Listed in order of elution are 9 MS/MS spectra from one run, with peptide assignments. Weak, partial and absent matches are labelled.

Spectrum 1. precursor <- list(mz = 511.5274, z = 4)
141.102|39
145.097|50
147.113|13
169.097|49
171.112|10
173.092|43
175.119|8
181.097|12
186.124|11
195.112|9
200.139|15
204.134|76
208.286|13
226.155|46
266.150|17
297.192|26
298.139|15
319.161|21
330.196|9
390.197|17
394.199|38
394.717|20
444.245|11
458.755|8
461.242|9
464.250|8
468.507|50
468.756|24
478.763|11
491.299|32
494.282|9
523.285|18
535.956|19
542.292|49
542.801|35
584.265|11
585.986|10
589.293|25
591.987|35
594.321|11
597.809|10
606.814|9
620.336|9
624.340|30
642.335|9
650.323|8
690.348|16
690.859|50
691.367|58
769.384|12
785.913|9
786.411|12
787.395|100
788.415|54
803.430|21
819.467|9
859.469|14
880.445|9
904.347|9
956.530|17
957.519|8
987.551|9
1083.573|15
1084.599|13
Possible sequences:
* ATPPAPKPAEPAKPTAQAN[+0.9840]GK (confidence 0.99)
Backbone bonds with an ion: 14 of 20
Neutral mass: 2042.080 Da
Fragment assignments:
mz,ion
787.395,y8
204.134,y2
691.367,y14^2+ isotope
145.097,a2
468.507,y19^4+
690.859,y14^2+
169.097,int(PA)
542.292,y11^2+
226.155,int(PK)
173.092,b2
141.102,int(PA-CO)
394.199,y8^2+
591.987,y18^3+
491.299,int(PPAPK)
624.340,y19^3+
297.192,int(APK)
589.293,y6
468.756,y19^4+ isotope
319.161,y3
803.430,y16^2+
535.956,y16^3+
523.285,int(PKPAE)
390.197,y4
266.150,int(PPA)
690.348,y7
298.139,int(PAE)
1083.573,y11
200.139,int(AK)
147.113,y1
769.384,y8-H2O
584.265,int(PTAQAN[+0.9840])
594.321,int(PAEPAK)
444.245,y18^4+
186.124,y2-H2O
597.809,y12-H2O^2+
606.814,y12^2+
642.335,y13^2+
195.112,int(PP)
620.336,b13-NH3^2+

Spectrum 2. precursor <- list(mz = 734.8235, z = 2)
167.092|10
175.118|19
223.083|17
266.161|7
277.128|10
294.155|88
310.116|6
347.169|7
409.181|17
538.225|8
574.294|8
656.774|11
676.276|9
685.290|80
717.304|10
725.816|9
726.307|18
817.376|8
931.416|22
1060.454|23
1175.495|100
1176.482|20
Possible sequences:
* VH[+57.0215]DENNEAGVGDR (confidence 0.55)
* [+57.0215]-VHDENNEAGVGDR (confidence 0.20)
The peaks do not settle the modification site.
Neutral mass: 1467.632 Da
Fragment assignments, taking the likeliest candidate:
mz,ion
1175.495,y11
294.155,b2
685.290,y12^2+
1060.454,y10
931.416,y9
175.118,y1
726.307,prec-NH3^2+
409.181,b3
725.816,prec-H2O^2+
676.276,y12-H2O^2+
538.225,b4
574.294,y6
817.376,y8
266.161,a2
347.169,y3
310.116,int(H[+57.0215]D)

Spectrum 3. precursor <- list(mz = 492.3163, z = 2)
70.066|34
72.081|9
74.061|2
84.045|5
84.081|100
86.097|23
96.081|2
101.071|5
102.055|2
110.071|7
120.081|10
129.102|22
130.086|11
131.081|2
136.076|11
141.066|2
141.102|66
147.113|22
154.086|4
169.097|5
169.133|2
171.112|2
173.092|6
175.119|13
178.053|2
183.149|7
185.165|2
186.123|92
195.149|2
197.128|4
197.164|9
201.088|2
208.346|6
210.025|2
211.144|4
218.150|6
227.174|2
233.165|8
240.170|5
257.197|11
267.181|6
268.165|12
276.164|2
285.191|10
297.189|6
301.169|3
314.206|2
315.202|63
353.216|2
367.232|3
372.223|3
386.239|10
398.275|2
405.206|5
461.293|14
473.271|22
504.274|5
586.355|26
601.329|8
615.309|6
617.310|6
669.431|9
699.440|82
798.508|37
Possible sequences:
* [+57.0215]-KVIISAPAK (confidence 0.80)
* K[+57.0215]VIISAPAK (confidence 0.10)
The peaks do not settle the modification site.
Neutral mass: 982.618 Da
Fragment assignments, taking the likeliest candidate:
mz,ion
84.081,Imm-K-NH3
186.123,b1
699.440,y7
141.102,int(AP-CO)
315.202,y3
798.508,y8
70.066,Imm-P
586.355,y6
86.097,Imm-L/I
147.113,y1
129.102,y1-H2O
473.271,y5
268.165,b2-NH3
130.086,y1-NH3
257.197,a2
285.191,b2
386.239,y4
72.081,Imm-V
669.431,b6
218.150,y2
267.181,b2-H2O
169.097,int(AP)
398.275,b3
227.174,int(II)
314.206,int(IIS)

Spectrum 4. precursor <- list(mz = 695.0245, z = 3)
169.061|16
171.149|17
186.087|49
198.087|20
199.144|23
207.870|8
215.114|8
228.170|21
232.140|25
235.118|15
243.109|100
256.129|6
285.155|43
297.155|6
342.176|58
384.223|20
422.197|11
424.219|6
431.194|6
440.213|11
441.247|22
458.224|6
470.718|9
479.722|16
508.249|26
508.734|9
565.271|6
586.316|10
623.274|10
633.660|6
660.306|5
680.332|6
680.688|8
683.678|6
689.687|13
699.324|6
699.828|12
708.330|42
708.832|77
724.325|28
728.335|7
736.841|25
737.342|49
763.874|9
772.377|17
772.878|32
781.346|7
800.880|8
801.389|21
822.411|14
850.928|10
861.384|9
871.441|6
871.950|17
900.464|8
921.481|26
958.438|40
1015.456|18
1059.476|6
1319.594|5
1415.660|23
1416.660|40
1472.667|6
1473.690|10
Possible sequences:
* [+57.0215]-GQVVVKPGTTTPHTDFEGR (confidence 0.55)
Neutral mass: 2082.052 Da
Fragment assignments:
mz,ion
243.109,b2
342.176,b3
708.330,y13^2+
958.438,y8
772.878,y14^2+ isotope
724.325,y6
508.249,y4
232.140,y2
199.144,int(VV)
1415.660,y13
441.247,b4
228.170,int(VK)
384.223,int(KPGT)
772.377,y14^2+
171.149,int(VV-CO)
479.722,y8^2+
235.118,int(PH)
623.274,y5
861.384,y7
470.718,y8-H2O^2+
215.114,a2
699.324,y13-H2O^2+
458.224,int(PGTTT)
256.129,int(PGT)
1059.476,y9
871.441,y16^2+
424.219,b4-NH3
431.194,y7^2+

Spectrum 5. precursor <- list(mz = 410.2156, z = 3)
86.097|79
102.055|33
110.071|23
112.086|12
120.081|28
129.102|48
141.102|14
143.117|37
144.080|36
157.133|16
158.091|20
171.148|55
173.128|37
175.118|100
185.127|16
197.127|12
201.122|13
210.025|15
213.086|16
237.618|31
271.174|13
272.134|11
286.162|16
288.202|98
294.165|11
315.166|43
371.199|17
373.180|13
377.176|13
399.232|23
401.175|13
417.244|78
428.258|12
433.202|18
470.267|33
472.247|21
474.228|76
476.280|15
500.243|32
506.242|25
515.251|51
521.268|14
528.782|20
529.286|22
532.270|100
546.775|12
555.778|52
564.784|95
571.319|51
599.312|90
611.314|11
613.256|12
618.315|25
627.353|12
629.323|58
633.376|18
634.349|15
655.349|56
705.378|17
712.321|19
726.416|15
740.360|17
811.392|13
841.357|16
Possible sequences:
* VVRDEPDELR selected as M+1 (confidence 0.99)
Backbone bonds with an ion: 8 of 9
Neutral mass: 1227.625 Da (M+1 peak)
Fragment assignments:
mz,ion
175.118,y1
532.270,y4
288.202,y2
564.784,y9^2+
599.312,b5
86.097,Imm-L/I
417.244,y3
629.323,y5
171.148,a2
555.778,y9-H2O^2+
571.319,a5
515.251,y8^2+
315.166,y5^2+
470.267,b4
102.055,Imm-E
500.243,int(VRDE)
506.242,y8-H2O^2+
399.232,y3-H2O
158.091,y1-NH3
371.199,int(VRD)
740.360,y6-H2O
213.086,int(PD)
811.392,b7
401.175,int(RDE)
271.174,y2-NH3
112.086,Imm-R-NH3
272.134,int(RD)
611.314,y5-H2O

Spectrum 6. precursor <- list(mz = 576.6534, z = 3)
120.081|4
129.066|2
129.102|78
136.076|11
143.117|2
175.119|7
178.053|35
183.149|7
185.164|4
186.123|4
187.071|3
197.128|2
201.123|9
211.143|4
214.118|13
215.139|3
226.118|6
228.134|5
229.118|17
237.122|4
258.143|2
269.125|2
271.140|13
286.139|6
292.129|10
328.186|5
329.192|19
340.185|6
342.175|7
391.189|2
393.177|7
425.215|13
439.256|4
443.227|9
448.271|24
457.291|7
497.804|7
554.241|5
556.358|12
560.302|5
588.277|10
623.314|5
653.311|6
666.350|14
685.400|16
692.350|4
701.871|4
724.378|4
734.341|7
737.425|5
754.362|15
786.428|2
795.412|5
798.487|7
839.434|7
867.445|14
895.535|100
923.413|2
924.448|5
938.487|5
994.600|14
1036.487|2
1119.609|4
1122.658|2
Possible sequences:
* [+57.0215]-VGGATYQVPIEVKPGR (confidence 0.90)
Backbone bonds with an ion: 14 of 15
Neutral mass: 1726.938 Da
Fragment assignments:
mz,ion
895.535,y8
129.102,a1
448.271,y8^2+
329.192,y3
229.118,int(EV)
685.400,y6
994.600,y9
425.215,b5-H2O
214.118,b2
271.140,b3
556.358,y5
136.076,Imm-Y
292.129,int(YQ)
588.277,b6-H2O
201.123,int(EV-CO)
443.227,b5
393.177,int(TYQ)
183.149,int(PI-CO)
457.291,y4
175.119,y1
342.175,b4
497.804,y9^2+
798.487,y7
734.341,b7
340.185,int(PIE)
228.134,int(QV)
211.143,int(PI)
186.123,a2
439.256,int(VPIE)
197.128,int(VP)
1122.658,y10
786.428,y15^2+
129.066,int(GA)

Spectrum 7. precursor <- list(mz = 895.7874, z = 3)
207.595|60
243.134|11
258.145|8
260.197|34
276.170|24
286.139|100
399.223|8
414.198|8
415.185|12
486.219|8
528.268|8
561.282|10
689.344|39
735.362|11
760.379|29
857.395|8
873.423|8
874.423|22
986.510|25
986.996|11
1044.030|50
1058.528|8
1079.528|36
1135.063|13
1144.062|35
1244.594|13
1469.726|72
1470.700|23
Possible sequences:
* GDLLEAN[+0.9840]GGIFKPQGEAINAGAADDIK (confidence 0.98)
Backbone bonds with an ion: 13 of 26
Neutral mass: 2684.340 Da
Fragment assignments:
mz,ion
286.139,b3
1469.726,y15
1044.030,y21^2+
689.344,y7
1079.528,y22^2+
1144.062,y23^2+
260.197,y2
760.379,y8
986.510,y20^2+
276.170,int(FK)
874.423,y9
1244.594,y13
1135.063,y23-H2O^2+
243.134,int(LE)
735.362,y15^2+
561.282,y5
399.223,b4
258.145,a3
528.268,b5
1058.528,y11
857.395,y9-NH3

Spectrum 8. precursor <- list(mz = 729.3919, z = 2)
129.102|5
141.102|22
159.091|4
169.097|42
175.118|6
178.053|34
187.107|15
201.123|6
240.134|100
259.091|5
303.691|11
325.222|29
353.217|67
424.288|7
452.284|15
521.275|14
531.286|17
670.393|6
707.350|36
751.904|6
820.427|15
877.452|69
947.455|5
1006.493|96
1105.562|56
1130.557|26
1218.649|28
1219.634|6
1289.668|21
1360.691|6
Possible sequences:
* PAALVEGLGEFAAGR (confidence 0.99)
Backbone bonds with an ion: 9 of 14
Neutral mass: 1456.769 Da
Fragment assignments:
mz,ion
240.134,b3
1006.493,y10
877.452,y9
353.217,b4
1105.562,y11
169.097,b2
707.350,y7
325.222,a4
1218.649,y12
141.102,a2
1289.668,y13
452.284,b5
820.427,y8
521.275,y5
424.288,a5
175.118,y1

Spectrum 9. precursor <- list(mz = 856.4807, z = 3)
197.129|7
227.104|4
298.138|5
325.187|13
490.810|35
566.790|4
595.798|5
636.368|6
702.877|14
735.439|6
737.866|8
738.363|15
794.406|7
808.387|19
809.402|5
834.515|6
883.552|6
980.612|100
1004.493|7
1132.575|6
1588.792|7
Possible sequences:
* GREPAPEAPVQGVDALPPGSALLVVK (confidence 0.60)
Neutral mass: 2566.420 Da
Fragment assignments:
mz,ion
980.612,y10
490.810,y10^2+
808.387,b8
738.363,b15^2+ isotope
325.187,int(PVQ)
737.866,b15^2+
794.406,b16^2+
197.129,int(PV)
883.552,y9
1132.575,b11
298.138,int(EPA)
566.790,b11^2+
227.104,int(EP)

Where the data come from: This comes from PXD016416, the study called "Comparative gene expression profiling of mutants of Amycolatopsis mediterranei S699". organism=Amycolatopsis mediterranei S699. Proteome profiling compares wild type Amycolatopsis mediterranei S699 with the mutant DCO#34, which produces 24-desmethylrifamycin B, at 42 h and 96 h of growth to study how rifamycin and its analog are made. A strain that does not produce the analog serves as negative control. Experimental condition: material: cells. Protein cleavage by trypsin. Run on Q Exactive.